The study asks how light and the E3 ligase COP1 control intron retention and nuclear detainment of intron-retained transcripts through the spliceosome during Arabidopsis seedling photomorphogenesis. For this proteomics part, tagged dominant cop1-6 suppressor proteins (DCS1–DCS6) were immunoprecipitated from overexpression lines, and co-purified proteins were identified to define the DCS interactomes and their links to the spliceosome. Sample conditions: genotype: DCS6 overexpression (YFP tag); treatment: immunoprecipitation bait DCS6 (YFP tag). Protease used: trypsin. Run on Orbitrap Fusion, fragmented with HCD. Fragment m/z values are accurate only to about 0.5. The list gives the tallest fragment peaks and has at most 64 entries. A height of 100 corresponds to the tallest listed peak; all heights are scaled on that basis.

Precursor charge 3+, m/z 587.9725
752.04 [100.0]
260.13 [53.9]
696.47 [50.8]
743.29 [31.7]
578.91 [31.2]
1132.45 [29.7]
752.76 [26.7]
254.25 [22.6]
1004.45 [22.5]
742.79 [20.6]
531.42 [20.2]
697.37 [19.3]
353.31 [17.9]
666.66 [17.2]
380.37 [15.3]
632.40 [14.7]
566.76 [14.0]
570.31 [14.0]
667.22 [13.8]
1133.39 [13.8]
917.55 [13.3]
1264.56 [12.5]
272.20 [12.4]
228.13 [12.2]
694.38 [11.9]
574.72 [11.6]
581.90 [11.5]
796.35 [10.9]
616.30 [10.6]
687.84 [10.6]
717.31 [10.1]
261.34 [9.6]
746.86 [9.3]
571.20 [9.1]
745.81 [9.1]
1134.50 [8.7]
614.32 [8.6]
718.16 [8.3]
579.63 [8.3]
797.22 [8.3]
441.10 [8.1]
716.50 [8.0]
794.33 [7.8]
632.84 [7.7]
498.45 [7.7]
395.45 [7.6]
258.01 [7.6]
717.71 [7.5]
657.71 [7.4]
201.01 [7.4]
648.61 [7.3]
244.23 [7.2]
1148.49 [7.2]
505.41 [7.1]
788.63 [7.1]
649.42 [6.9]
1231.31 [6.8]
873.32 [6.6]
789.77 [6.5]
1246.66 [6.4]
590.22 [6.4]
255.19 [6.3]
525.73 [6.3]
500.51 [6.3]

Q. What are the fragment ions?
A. 260.13 is y2 +IK | 380.37 is y6++ | 1148.49 is y9 +MEE | 574.72 is y9++ | 632.40 is y10++ +D | 696.47 is y11++ +K | 745.81 is y12++ +V | 796.35 is y13++ +T | 531.42 is y13+++ | 272.20 is b3 +GLT | 614.32 is b6 +VKD | 694.38 is b12++ | 752.04 is b13++ +D | 1246.66 is y10-NH3 | 353.31 is b4-H2O | 244.23 is a3 | 743.29 is b13-H2O++ or b13-NH3++

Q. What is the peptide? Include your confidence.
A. {"GLTVKDMEELRDDIK": "99%"}

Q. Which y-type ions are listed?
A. y2, y6, y9, y10, y11, y12 and y13.

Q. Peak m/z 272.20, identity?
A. The peak at m/z 272.20 is assigned to b3, which represents the first 3 residues (GLT), charge 1+.

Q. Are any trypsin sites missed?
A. 2, located after K5 and R11.